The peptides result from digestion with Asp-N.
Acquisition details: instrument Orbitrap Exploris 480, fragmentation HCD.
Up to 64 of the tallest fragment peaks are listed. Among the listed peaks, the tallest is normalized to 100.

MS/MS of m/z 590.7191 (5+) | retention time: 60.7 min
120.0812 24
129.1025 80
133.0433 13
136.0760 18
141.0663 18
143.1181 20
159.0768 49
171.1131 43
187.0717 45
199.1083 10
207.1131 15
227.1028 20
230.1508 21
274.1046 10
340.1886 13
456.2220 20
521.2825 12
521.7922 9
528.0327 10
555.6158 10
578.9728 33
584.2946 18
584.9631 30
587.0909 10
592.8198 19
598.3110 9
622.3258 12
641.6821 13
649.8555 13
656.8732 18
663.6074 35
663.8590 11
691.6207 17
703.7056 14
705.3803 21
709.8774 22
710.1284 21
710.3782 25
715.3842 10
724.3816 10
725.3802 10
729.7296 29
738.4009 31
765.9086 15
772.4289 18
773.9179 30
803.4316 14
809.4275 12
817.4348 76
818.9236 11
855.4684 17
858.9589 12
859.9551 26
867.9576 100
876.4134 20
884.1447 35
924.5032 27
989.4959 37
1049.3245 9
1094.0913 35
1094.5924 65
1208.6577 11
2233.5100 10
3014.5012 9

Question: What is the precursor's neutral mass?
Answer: Subtract 1.00728 from the m/z and multiply the result by 5: 2948.559 Da.

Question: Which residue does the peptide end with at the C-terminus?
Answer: It is valine (V).

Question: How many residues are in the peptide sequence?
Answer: A total of 26 residues.

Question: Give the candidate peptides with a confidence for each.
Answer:
  LGESFTKPEIITSAYKARMNKKHNSV, 99%

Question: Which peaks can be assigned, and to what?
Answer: 120.0812 -> F immonium | 136.0760 -> Y immonium | 141.0663 -> int. SA-H2O | 143.1181 -> a2 | 159.0768 -> int. SA | 171.1131 -> b2 | 187.0717 -> int. GE | 199.1083 -> int. PE-CO | 227.1028 -> int. PE | 230.1508 -> int. TK | 274.1046 -> int. GES | 340.1886 -> int. PEI | 456.2220 -> y4 | 578.9728 -> y15+++ | 592.8198 -> y10++ | 649.8555 -> b12-H2O++ | 656.8732 -> y11++ | 729.7296 -> y19+++ | 738.4009 -> y12++ | 772.4289 -> y20+++ | 773.9179 -> y13++ | 809.4275 -> y7-NH3 | 817.4348 -> y14++ | 858.9589 -> y15-H2O++ | 867.9576 -> y15++ | 884.1447 -> y23+++ | 924.5032 -> y16++ | 989.4959 -> b9 | 1094.0913 -> y19++ | 1094.5924 -> y19++ iso1 | 1208.6577 -> y21++

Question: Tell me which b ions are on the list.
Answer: b2 and b9.

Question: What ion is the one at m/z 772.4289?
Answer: m/z 772.4289 represents y20+++, namely the last 20 residues (KPEIITSAYKARMNKKHNSV), charge 3+.

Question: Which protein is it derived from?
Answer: Kinesin-like protein KIF20B isoform X1 (LOC113499871, A0A7E5W7P1), residues 1132 to 1157.

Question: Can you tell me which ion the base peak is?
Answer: Peak at m/z 867.9576, assigned y15++: the last 15 residues (TSAYKARMNKKHNSV), charge 2+.